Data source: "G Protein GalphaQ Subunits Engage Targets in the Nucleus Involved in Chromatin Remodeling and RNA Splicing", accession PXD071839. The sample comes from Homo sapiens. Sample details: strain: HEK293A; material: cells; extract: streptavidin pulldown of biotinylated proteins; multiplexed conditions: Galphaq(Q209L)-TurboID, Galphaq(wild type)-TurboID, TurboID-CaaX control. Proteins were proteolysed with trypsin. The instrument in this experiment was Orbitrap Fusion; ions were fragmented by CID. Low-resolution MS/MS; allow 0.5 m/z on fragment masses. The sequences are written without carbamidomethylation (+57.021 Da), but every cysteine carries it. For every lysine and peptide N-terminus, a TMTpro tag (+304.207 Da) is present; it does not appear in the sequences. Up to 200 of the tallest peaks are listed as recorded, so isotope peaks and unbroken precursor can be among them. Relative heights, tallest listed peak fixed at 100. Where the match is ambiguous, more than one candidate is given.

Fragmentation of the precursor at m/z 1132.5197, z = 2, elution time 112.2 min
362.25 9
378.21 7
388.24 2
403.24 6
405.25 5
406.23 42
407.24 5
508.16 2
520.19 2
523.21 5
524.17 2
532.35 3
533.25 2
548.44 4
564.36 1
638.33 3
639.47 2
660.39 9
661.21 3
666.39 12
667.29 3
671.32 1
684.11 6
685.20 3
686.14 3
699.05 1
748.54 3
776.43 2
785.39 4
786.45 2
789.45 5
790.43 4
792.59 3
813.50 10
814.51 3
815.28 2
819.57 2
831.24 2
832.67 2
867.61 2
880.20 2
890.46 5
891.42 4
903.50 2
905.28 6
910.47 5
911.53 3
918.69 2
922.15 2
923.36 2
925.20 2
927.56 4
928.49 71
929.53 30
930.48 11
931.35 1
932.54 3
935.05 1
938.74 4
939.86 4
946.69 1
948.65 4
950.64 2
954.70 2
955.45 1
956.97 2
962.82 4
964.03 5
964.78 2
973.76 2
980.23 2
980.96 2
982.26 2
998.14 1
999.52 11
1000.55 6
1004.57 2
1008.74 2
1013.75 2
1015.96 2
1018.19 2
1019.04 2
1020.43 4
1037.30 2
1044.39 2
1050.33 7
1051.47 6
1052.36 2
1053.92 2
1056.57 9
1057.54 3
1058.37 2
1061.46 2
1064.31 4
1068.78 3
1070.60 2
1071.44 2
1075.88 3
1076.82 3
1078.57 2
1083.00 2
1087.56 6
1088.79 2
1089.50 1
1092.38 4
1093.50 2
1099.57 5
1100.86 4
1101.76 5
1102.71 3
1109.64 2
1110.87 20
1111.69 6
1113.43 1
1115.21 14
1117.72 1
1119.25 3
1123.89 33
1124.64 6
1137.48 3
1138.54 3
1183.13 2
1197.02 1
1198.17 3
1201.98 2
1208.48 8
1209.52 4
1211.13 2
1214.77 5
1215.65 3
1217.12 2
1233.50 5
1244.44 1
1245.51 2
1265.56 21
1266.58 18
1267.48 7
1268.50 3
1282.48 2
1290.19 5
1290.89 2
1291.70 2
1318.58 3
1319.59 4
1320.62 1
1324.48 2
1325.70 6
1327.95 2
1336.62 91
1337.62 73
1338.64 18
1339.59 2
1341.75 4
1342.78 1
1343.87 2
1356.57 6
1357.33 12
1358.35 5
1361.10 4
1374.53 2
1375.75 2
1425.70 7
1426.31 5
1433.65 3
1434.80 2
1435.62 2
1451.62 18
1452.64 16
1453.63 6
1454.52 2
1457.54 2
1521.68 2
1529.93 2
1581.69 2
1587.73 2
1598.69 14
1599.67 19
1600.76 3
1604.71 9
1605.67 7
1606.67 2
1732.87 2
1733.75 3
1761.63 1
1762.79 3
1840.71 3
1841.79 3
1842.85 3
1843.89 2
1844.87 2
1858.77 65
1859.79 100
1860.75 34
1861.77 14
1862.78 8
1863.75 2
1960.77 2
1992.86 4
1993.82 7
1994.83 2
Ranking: {"TPYFDAGASCTEQEMPR": 0.99}
Elemental formula: C90[13C]7H147N23[15N]2O33S2
Precursor mass error: +1.7 ppm
Share of listed intensity explained: 51%
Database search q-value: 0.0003
Protein: Nectin-2 (NECTIN2, Q92692)
Assigned peaks:
ion	m/z
a1	378.21
y3	403.24
b1	406.23
b1 M+1	407.24
y4	532.35
a3	638.33
y5	660.39
y5 M+1	661.21
b3	666.39
b3 M+1	667.29
a4	785.39
y6	789.45
b4	813.50
b4 M+1	814.51
y7	890.46
b5-18	910.47
b5-18 M+1	911.53
b5	928.49
b5 M+1	929.53
b6	999.52
b6 M+1	1000.55
b7	1056.57
b7 M+1	1057.54
a8	1099.57
precursor-18(2+)	1123.89
y9	1137.48
y10	1208.48
y10 M+1	1209.52
y11	1265.56
y11 M+1	1266.58
y12-18	1318.58
y12-17	1319.59
y12-17 M+1	1320.62
y12	1336.62
y12 M+1	1337.62
b10-18	1356.57
y13-18	1433.65
y13-18 M+1	1434.80
y13	1451.62
y13 M+1	1452.64
y14	1598.69
b12	1604.71
b12 M+1	1605.67
y16-18	1840.71
y16	1858.77
b15	1992.86